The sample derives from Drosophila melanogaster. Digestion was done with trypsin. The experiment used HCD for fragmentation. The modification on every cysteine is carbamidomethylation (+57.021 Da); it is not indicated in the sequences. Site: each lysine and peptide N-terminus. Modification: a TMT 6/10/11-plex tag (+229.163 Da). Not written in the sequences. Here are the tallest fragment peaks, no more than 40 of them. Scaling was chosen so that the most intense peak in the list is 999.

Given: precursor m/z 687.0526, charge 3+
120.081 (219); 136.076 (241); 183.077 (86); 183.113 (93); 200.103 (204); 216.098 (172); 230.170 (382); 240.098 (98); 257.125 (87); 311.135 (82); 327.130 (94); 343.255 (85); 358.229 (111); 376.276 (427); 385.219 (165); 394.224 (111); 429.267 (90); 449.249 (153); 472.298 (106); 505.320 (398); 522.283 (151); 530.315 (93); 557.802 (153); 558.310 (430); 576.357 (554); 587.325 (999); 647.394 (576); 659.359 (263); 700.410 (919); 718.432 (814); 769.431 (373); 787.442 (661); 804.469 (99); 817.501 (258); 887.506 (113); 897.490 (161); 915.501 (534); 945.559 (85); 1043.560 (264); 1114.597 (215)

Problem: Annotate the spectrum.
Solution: 376.276 [y1], 505.320 [y2], 576.357 [y3], 647.394 [y4], 718.432 [y5], 817.501 [y6], 945.559 [y7], 343.255 [b1], 472.298 [b2], 587.325 [b3], 700.410 [b4], 787.442 [b5], 915.501 [b6], 1043.560 [b7], 1114.597 [b8], 769.431 [b5-18], 897.490 [b6-18], 887.506 [a6], 200.103 [int(QA)], 216.098 [int(SQ)], 257.125 [int(QQ)], 230.170 [whole tag]

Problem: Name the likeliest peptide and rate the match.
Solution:
1) IEDLSQQAQVAAAEK, 0.99

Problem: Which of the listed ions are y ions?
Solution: y1, y2, y3, y4, y5, y6 and y7.

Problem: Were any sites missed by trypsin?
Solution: None present.

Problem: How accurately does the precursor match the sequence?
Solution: The theoretical m/z is 687.0527, which gives an error of -0.1 ppm.

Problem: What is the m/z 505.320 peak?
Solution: At m/z 505.320 the ion is y2, which denotes the last 2 residues (EK), charge 1+.